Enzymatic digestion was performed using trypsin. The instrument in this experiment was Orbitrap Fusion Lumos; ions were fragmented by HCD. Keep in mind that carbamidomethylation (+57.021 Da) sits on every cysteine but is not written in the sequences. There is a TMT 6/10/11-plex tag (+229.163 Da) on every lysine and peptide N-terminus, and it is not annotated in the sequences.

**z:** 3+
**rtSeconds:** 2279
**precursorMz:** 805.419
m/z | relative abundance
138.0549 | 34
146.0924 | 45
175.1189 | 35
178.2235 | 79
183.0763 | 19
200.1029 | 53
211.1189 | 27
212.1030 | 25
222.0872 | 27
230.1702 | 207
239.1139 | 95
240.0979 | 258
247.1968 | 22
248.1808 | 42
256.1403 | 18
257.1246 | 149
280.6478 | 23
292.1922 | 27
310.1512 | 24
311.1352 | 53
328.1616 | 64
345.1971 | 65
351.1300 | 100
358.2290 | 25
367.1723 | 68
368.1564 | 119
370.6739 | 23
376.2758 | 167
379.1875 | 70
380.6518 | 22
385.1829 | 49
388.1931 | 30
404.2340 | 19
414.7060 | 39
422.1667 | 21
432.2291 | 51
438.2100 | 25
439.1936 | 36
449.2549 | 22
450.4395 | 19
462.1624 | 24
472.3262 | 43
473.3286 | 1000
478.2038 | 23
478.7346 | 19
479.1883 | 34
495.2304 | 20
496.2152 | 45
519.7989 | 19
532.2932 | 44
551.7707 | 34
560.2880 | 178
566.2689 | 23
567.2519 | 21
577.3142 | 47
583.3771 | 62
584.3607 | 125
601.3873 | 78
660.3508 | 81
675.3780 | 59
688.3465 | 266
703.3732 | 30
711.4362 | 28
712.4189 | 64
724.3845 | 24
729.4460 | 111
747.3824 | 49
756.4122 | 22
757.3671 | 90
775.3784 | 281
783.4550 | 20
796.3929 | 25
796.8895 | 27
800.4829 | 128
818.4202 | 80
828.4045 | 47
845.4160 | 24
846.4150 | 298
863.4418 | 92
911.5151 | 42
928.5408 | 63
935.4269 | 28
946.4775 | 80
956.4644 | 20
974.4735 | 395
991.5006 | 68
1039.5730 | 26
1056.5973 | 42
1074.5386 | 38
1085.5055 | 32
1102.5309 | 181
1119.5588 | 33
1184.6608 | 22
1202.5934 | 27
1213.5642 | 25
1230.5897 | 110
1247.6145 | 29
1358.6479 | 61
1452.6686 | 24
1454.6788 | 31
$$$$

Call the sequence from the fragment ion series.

The precursor, m/z 805.419 with charge state 3+, has neutral mass 2413.235 Da.

In the y series, reading runs from the C-terminus and begins at water plus a proton (19.018):
y1 376.2758: +357.2580 = K(+229.16)
y2 473.3286: +97.0528 = P
y3 601.3873: +128.0587 = Q
y4 729.4460: +128.0587 = Q
y5 800.4829: +71.0369 = A
y6 928.5408: +128.0579 = Q
y7 1056.5973: +128.0565 = Q
y8 1184.6608: +128.0635 = Q
Subtract the last y ion from the whole peptide (MH+): 1229.58 = residues not identified by this step

From a start of one proton (1.007), the b ions read from the N-terminal end:
b1 345.1971: +344.1898 = D with the terminal +229.16
b2 432.2291: +87.0320 = S
b3 560.2880: +128.0589 = Q
b4 688.3465: +128.0585 = Q
b5 775.3784: +87.0319 = S
b6 846.4150: +71.0366 = A
b7 974.4735: +128.0585 = Q
b8 1102.5309: +128.0574 = Q
b9 1230.5897: +128.0588 = Q
b10 1358.6479: +128.0582 = Q

The matched peptide is DSQQSAQQQQQQAQQPK, calculated mass 2413.235 Da.

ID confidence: confident
Peak annotations: internal-AQ 200.10, tag ion 230.17, internal-QQ 257.12, internal-AQQ 328.16, b1 345.20, y1 376.28, internal-QQQ 385.18, a2 404.23, b2 432.23, y2 473.33, a3 532.29, b3 560.29, y3-H2O 583.38, y3-NH3 584.36, y3 601.39, a4 660.35, b4 688.35, y4-H2O 711.44, y4-NH3 712.42, y4 729.45, a5 747.38, b5-H2O 757.37, b5 775.38, y5-NH3 783.46, y5 800.48, a6 818.42, b6-H2O 828.40, b6 846.42, y6-NH3 911.52, y6 928.54, a7 946.48, b7-H2O 956.46, b7 974.47, y7-NH3 1039.57, y7 1056.60, a8 1074.54, b8-NH3 1085.51, b8 1102.53, y8 1184.66, a9 1202.59, b9-NH3 1213.56, b9 1230.59, b10 1358.65